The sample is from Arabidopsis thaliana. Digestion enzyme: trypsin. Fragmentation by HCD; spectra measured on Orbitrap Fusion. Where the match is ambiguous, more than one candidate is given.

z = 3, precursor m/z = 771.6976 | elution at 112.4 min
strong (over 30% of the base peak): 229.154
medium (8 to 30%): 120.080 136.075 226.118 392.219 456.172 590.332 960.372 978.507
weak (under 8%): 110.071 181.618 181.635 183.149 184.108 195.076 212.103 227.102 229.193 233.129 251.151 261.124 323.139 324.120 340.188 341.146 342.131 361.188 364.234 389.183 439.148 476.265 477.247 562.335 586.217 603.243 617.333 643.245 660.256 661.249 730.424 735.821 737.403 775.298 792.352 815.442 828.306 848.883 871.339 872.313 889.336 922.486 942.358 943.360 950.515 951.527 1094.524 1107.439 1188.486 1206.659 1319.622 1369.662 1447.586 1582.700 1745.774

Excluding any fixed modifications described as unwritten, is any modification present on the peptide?
Modifications to report: none.

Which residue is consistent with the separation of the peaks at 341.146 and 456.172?
The peaks are 115.026 apart, matching aspartate (D) with residue mass 115.027.

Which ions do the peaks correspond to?
y2	229.154
imm. F	120.080
internal-PEIHL	590.332
imm. Y	136.075
b10	960.372
internal-PQ	226.118
y3	392.219
b4	456.172
internal-PQY	389.183
internal-PEIH	477.247
internal-PED	342.131
imm. H	110.071
y10	1206.659
b15^2	792.352
internal-PE	227.102
b3-17	324.120
b11	1107.439
y5	617.333
internal-PEDFGD	661.249
b3	341.146
b7	775.298
b4-17	439.148
b10-17	943.360
b9	889.336
b5-17	586.217
internal-IH	251.151
b2-17	195.076
b10-18	942.358
b2	212.103
b5	603.243
b6	660.256
b16^2	848.883
b9-17	872.313
internal-YP	261.124
y6	730.424
a2	184.108
internal-PEI	340.188
internal-YP-28	233.129
b9-18	871.339
b6-17	643.245
b3-18	323.139
internal-HLPQ	476.265
internal-IHL	364.234

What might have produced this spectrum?
NPEDFGDGGAFPEIHLPQYPL (99%)

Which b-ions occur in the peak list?
b2, b3, b4, b5, b6, b7, b9, b10, b11, b15 and b16.